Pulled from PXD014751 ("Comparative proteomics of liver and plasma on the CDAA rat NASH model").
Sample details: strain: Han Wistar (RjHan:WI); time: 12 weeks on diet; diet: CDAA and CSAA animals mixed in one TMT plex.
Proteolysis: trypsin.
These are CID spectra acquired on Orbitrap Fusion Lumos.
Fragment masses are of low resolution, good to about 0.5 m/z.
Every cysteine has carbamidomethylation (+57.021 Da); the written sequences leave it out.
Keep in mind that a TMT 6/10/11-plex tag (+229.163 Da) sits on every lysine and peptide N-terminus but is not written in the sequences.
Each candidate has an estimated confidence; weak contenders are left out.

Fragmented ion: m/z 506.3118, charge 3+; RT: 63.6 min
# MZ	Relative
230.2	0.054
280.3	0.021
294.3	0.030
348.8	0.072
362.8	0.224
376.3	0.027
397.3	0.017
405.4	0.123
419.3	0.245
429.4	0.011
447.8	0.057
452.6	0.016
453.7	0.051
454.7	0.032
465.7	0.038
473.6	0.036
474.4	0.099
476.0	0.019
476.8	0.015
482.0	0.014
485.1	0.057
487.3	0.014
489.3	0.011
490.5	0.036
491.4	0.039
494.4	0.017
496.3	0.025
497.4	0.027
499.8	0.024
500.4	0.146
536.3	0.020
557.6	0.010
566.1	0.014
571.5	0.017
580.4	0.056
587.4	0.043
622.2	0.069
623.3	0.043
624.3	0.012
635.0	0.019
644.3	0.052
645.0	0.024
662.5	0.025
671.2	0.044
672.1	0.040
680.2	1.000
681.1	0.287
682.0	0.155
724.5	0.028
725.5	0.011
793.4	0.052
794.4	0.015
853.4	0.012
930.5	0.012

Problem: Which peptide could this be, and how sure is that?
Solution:
1. KHIGSCK: 0.99

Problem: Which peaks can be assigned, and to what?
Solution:
b1(2+)	294.3
b2(2+)	362.8
y1	376.3
b3(2+)	419.3
b4(2+)	447.8
y6(2+)	465.7
b5(2+)	491.4
prec-H2O(3+)	500.4
y2	536.3
b1	587.4
y4	680.2
y4 isotope	681.1
b2	724.5
b2 isotope	725.5
y5	793.4
y5 isotope	794.4

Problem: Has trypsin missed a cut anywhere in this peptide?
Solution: Cleavage was missed after K1, for a total of 1.

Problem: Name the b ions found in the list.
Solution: b1, b2, b3, b4 and b5.